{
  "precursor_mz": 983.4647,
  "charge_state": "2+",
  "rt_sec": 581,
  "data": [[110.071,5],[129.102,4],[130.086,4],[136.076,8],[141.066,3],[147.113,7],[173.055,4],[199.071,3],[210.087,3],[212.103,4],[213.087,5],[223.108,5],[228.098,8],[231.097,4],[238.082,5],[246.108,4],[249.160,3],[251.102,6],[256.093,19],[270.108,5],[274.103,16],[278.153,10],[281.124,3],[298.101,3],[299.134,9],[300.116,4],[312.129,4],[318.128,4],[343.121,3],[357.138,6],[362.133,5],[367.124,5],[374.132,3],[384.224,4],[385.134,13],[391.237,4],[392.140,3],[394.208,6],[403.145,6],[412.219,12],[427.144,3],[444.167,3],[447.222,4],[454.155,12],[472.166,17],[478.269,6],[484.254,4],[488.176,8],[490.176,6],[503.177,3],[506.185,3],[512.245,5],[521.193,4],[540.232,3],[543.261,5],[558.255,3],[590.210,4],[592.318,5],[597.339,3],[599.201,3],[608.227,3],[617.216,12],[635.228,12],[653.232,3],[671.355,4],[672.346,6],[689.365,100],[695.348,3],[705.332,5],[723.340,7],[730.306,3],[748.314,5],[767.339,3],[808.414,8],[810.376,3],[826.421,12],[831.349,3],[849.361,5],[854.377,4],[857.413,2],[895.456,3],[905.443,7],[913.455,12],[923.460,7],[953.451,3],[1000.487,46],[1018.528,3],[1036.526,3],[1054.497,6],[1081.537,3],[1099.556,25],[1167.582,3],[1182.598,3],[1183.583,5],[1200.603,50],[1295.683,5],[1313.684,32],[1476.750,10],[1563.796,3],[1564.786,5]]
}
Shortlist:
* DGTESYLTVSSHPNSLMK 99%
Modifications: none; Elemental formula: C83H132N22O31S; Theoretical neutral mass: 1964.9150 Da; Precursor mass error: -0.1 ppm; Share of listed intensity explained: 70%; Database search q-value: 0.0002; Stretches of unproven order: D1-G2
Matched peaks: y(1)+ +K = 147.113, y(2)+ +M = 278.153, y(3)+ +L = 391.237, y(4)+ +S = 478.269, y(5)+ +N = 592.318, y(6)+ +P = 689.365, y(7)+ +H = 826.421, y(8)+ +S = 913.455, y(9)+ +S = 1000.487, y(10)+ +V = 1099.556, y(11)+ +T = 1200.603, y(12)+ +L = 1313.684, y(13)+ +Y = 1476.750, y(14)+ +S = 1563.796, b(2)+ +DG = 173.055, b(3)+ +T = 274.103, b(4)+ +E = 403.145, b(5)+ +S = 490.176, y(1)-H2O+ = 129.102, y(1)-NH3+ = 130.086, y(6)-H2O+ = 671.355, y(7)-H2O+ = 808.414, y(10)-H2O+ = 1081.537, y(11)-H2O+ = 1182.598, y(11)-NH3+ = 1183.583, y(12)-H2O+ = 1295.683, b(3)-H2O+ = 256.093, b(4)-H2O+ = 385.134, b(5)-H2O+ = 472.166, b(6)-H2O+ = 635.228, b(7)-H2O+ = 748.314, b(8)-H2O+ = 849.361, a(3)+ = 246.108, internal PN = 212.103, internal TE-H2O = 213.087, internal SY-CO = 223.108, internal TE = 231.097, internal SY = 251.102, internal PNS-H2O = 281.124, internal PNS = 299.134, internal TES-H2O = 300.116, internal SSH = 312.129, internal TES = 318.128, internal PNSL = 412.219, internal PNSLM = 543.261, immonium H = 110.071, immonium Y = 136.076

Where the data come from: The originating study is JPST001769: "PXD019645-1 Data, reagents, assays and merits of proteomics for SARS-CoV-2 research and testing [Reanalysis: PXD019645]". The protease used was trypsin. Instrument used: Orbitrap Fusion Lumos.